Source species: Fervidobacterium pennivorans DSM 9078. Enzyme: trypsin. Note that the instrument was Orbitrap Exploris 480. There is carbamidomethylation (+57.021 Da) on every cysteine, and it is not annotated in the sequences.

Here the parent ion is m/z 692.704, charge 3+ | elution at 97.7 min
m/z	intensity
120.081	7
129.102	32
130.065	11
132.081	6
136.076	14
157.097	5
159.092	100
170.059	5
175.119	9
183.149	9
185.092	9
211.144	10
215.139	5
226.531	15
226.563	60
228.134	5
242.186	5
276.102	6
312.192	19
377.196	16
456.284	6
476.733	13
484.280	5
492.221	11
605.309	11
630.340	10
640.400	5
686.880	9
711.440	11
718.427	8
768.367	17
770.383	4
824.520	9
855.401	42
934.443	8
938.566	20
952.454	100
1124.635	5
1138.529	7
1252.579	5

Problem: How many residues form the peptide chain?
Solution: Residues: 18.

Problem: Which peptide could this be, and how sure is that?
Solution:
1. IKVDIAALNWPSYLDAMR 0.99

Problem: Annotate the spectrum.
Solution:
mz,ion
159.092,imm. W
952.454,y8
855.401,y7
938.566,b9
312.192,b6-NH3++
768.367,y6
377.196,y3
136.076,imm. Y
476.733,y8++
492.221,y4
605.309,y5
711.440,b7
824.520,b8
175.119,y1
185.092,internal-PS
934.443,y8-H2O
1138.529,y9
456.284,b4
640.400,b6
242.186,b2
1252.579,y10
1124.635,b10
228.134,internal-LN
157.097,internal-PS-CO

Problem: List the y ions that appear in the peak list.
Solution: y1, y3, y4, y5, y6, y7, y8, y9 and y10.